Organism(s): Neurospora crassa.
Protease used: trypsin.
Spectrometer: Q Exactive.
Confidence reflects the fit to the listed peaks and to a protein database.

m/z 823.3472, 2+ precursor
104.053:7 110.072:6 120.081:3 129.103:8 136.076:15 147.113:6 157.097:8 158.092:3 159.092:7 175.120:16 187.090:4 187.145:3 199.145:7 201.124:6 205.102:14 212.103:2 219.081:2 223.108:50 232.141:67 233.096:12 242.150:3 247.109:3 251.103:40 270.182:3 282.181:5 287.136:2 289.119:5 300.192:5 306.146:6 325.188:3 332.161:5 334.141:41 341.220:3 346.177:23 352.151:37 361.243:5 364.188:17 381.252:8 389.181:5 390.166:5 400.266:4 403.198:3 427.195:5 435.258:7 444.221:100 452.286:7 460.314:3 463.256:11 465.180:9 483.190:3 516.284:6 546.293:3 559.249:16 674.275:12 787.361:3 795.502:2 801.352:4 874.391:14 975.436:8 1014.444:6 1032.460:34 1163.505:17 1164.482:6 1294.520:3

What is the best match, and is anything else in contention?
SYTMMGTSIDDPDGR (confidence 99%)

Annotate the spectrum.
imm. M at 104.053, imm. Y at 136.076, y1-NH3 at 158.092, y1 at 175.120, internal SI at 201.124, internal TM-CO at 205.102, a2 at 223.108, y2 at 232.141, internal TM at 233.096, b2 at 251.103, b3-H2O at 334.141, b3 at 352.151, y4-NH3 at 427.195, y4 at 444.221, b4-H2O at 465.180, b4 at 483.190, y5 at 559.249, y6 at 674.275, y7 at 787.361, y8 at 874.391, y9 at 975.436, y10-H2O at 1014.444, y10 at 1032.460, y11 at 1163.505